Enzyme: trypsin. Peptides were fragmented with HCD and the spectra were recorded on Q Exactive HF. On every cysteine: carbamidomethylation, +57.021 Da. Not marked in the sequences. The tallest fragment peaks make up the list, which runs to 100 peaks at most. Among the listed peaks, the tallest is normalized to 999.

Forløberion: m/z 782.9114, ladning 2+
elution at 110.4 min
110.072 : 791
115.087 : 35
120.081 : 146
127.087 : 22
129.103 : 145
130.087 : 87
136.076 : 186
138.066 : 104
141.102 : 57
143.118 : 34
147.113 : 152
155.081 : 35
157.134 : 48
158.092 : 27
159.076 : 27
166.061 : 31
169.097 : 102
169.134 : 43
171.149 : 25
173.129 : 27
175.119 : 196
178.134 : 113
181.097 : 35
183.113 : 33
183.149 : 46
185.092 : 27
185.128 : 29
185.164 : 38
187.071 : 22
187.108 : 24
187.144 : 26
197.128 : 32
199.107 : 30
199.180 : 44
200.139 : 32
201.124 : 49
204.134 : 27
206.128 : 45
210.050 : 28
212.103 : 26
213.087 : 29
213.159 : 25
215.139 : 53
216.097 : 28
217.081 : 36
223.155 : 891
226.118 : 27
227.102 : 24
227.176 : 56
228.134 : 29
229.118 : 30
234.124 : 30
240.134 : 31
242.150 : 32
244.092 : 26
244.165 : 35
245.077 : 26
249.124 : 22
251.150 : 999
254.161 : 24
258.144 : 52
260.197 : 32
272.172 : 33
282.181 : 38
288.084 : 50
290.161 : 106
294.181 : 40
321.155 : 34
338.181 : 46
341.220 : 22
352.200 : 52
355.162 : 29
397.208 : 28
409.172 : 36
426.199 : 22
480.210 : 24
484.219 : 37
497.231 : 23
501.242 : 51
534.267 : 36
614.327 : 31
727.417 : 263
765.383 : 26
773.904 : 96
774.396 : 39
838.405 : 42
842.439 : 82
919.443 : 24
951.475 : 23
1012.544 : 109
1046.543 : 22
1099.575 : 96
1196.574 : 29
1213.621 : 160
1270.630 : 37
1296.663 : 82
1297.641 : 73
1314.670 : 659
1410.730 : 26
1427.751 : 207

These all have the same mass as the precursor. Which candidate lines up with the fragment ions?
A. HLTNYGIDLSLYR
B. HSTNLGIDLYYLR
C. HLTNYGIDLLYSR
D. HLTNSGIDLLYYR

Candidate D: HLTNSGIDLLYYR.

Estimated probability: 99%
Assignments:
y(1) 175.119
y(2) 338.181
y(3) 501.242
y(4) 614.327
y(5) 727.417
y(6) 842.439
y(8) 1012.544
y(9) 1099.575
y(10) 1213.621
y(11) 1314.670
y(12) 1427.751
b(2) 251.150
b(3) 352.200
b(8) 838.405
y(1)-NH3 158.092
y(2)-NH3 321.155
y(3)-NH3 484.219
y(11)-H2O 1296.663
y(11)-NH3 1297.641
y(12)-NH3 1410.730
a(2) 223.155
precursor-H2O 2+ 773.904
precursor-NH3 2+ 774.396
internal LT-CO 187.144
internal LT-H2O 197.128
internal LL-CO 199.180
internal ID-CO 201.124
internal LT 215.139
internal TN 216.097
internal LL 227.176
internal ID 229.118
internal SGI-H2O 240.134
internal SGI 258.144
H immonium 110.072
Y immonium 136.076